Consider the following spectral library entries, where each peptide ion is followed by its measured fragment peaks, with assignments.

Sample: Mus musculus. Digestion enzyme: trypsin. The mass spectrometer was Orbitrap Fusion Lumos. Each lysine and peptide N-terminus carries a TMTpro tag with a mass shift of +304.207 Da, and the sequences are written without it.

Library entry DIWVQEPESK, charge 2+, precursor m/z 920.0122
[
[764.45,100] y4
[420.24,86] b1
[719.40,62] b3
[533.33,53] b2
[818.47,40] b4
[1075.57,37] b6
[946.53,27] b5
[538.35,26] y2
[1021.55,21] y6
[451.32,21] y1
[691.41,21] a3
[1120.62,20] y7
[305.21,20] cleaved tag
[230.17,19]
[893.49,14] y5
[505.33,13] a2
[1004.52,13] y6-NH3
[1681.90,12]
[1221.62,12]
[1306.70,10] y8
[388.29,8]
[911.50,7] precursor-NH3²⁺
[376.25,7]
[790.48,7] a4
[875.48,7] y5-H2O
[232.18,7]
[1677.88,7]
[1301.66,6] b8
[667.39,6] y3
[1325.33,6]
[718.41,6]
[585.91,5]
[149.22,5]
[451.41,5]
[636.35,5]
[604.75,4]
[149.21,4]
[149.23,4]
[414.57,4]
[190.44,4]
[174.50,4]
[204.02,4]
[141.87,4]
[124.28,3]
[120.96,3]
]
Estimated confidence: 99%

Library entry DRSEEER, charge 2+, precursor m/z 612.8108
[
[1206.60,100]
[304.16,84] y2
[175.12,69] y1
[1068.51,67]
[921.46,53] b5
[1050.49,53] b6
[1164.58,48]
[805.38,34] y6
[420.24,27] b1
[893.46,27] a5
[1182.59,22]
[1022.50,22] a6
[649.28,19] y5
[792.42,19] b4
[1189.58,16]
[1046.46,15]
[433.20,14] y3
[788.35,12] y6-NH3
[1004.44,11]
[904.43,9] b5-NH3
[764.42,9] a4
[908.38,8]
[631.27,8] y5-H2O
[1033.46,8]
[576.34,8] b2
[1007.45,7]
[775.39,7] b4-NH3
[112.09,6] immonium R-NH3
[1063.47,6]
[1146.57,6]
[745.35,5]
[1003.44,5]
[534.32,5]
[594.80,5]
[1029.44,4]
[230.17,4]
[157.11,4] y1-H2O
[907.38,4]
[903.45,4] b5-H2O
[763.36,3]
[534.27,3]
[286.15,3] y2-H2O
[1194.60,3]
[876.44,3]
[1045.47,3]
[269.12,3]
[415.19,3] y3-H2O
[562.25,3] y4
[322.24,3]
[470.24,3]
[646.35,3] b3-NH3
[986.43,3]
[502.22,3] internal-RSEE
[116.07,2]
[787.37,2] y6-H2O
[154.09,2]
[663.38,2] b3
[978.43,2]
[1177.58,2]
[747.40,2]
[889.37,2]
[594.35,2]
[115.09,2]
[559.32,2] b2-NH3
]
Estimated confidence: 99%

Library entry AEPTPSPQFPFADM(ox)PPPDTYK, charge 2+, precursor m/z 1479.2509
[
[1415.84,100]
[1121.61,40] y7
[505.29,24] b2
[1024.56,24] y6
[451.32,21] y1
[376.25,19] b1
[703.39,16] b4
[715.43,13] y3
[1112.59,12] b8
[927.51,10] y5
[887.48,10] b6
[614.39,9] y2
[1635.86,7]
[305.22,7] cleaved tag
[727.39,7]
[1729.14,6]
[463.24,6]
[1006.82,6]
[509.01,6]
[955.36,6]
[617.97,6]
[417.90,6]
[267.62,6]
[576.35,5]
[260.94,5]
[1533.24,5]
[307.09,5]
[247.16,5]
[287.91,5]
[178.30,5]
[230.17,5]
[212.21,4]
[185.44,4]
[143.48,4]
[143.38,4]
[124.89,4]
[119.82,4]
[114.54,4]
]
Estimated confidence: 99%

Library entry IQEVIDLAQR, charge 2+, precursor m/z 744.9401
[
[487.30,100] y4
[1328.73,79]
[175.12,37] y1
[451.32,37]
[418.30,37] b1
[1002.58,29] b6
[230.17,28]
[305.21,28] cleaved tag
[1312.74,26]
[1071.58,26] y9
[1327.73,24]
[390.30,24] a1
[319.19,21]
[728.43,21]
[675.40,19] b3
[1039.62,19]
[814.48,18] y7
[1094.68,18]
[1311.72,17]
[388.29,15]
[829.48,15]
[1056.60,14]
[1314.74,14]
[774.47,12] b4
[546.36,12] b2
[120.08,12]
[883.50,11]
[641.40,10]
[288.20,10]
[173.12,9]
[340.16,9]
[736.43,9] precursor-NH3²⁺
[110.07,9]
[1186.70,9] b8
[232.18,9]
[178.14,9]
[269.12,9]
[433.27,8]
[387.74,8]
[1257.70,8]
[317.18,8]
[1053.56,8] y9-H2O
[286.15,8] y2-NH3
[943.52,7] y8
[483.82,7]
[158.09,7] y1-NH3
[374.21,7] y3
[1185.66,7]
[682.47,7]
[1305.00,6]
[328.18,6] internal-VID
[338.20,6]
[725.93,6]
[548.99,6]
[203.85,6]
[141.18,6]
[940.85,6]
[489.21,6]
[595.89,6]
[324.23,5]
[334.37,5]
[242.74,5]
[311.80,5]
[331.17,5]
]
Estimated confidence: 99%

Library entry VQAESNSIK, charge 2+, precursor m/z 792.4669
[
[775.50,100]
[404.28,27] b1
[451.32,27] y1
[418.30,25]
[732.49,20]
[618.41,19]
[175.12,19]
[305.21,17] cleaved tag
[532.34,15] b2
[1426.80,15]
[230.17,15]
[505.33,15]
[774.51,15]
[376.29,14] a1
[732.42,13] b4
[852.51,11] y5
[636.42,11]
[750.50,10]
[603.38,10] b3
[1020.53,10] b7
[1422.79,9]
[651.44,9] y3
[933.49,8] b6
[564.40,7] y2
[1180.65,7] y8
[1052.59,6] y7
[1133.61,6] b8
[233.18,6]
[1566.91,6]
[765.48,6] y4
[635.44,5]
[600.40,5]
[390.30,5]
[981.55,5] y6
[819.45,5] b5
[762.52,5]
[288.20,4]
[1163.62,4] y8-NH3
[1354.76,4]
[1115.60,4] b8-H2O
[1002.51,4] b7-H2O
[590.42,4]
[375.23,4]
[1279.72,4]
[1405.77,3]
[545.34,3]
[232.18,3]
[992.53,3] a7
[704.43,3] a4
[575.39,3] a3
[388.29,3]
[783.46,2] precursor-H2O²⁺
[504.35,2] a2
[614.36,2]
[905.50,2] a6
[304.23,2]
[1105.61,2] a8
[757.49,2]
[1162.64,2] y8-H2O
[487.32,2]
[637.41,1]
[915.48,1] b6-H2O
[179.17,1]
[248.19,1]
]
Estimated confidence: 99%